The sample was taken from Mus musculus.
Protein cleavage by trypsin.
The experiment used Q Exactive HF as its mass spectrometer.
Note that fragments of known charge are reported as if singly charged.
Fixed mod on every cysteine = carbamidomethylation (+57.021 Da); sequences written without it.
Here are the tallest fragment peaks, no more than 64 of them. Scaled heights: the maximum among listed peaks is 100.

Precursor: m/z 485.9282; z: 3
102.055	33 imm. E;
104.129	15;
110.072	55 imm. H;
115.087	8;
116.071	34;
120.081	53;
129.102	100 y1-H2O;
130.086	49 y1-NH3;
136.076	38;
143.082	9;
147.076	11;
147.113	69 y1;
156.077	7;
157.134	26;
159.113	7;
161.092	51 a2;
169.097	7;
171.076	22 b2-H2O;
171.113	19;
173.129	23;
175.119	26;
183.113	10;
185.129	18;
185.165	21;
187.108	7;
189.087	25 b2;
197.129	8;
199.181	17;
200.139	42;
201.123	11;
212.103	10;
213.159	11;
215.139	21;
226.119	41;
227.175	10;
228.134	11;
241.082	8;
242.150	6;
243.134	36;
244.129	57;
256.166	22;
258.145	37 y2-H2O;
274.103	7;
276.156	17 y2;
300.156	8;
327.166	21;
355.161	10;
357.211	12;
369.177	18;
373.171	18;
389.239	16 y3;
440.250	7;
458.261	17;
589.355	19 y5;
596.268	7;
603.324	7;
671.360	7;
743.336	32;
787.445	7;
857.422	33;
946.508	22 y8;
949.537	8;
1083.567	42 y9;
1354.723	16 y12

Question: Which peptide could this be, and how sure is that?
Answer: TSALHEEVSLLEK (99%)

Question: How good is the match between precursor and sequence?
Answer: Against the calculated m/z of 485.9278, the error is +0.8 ppm.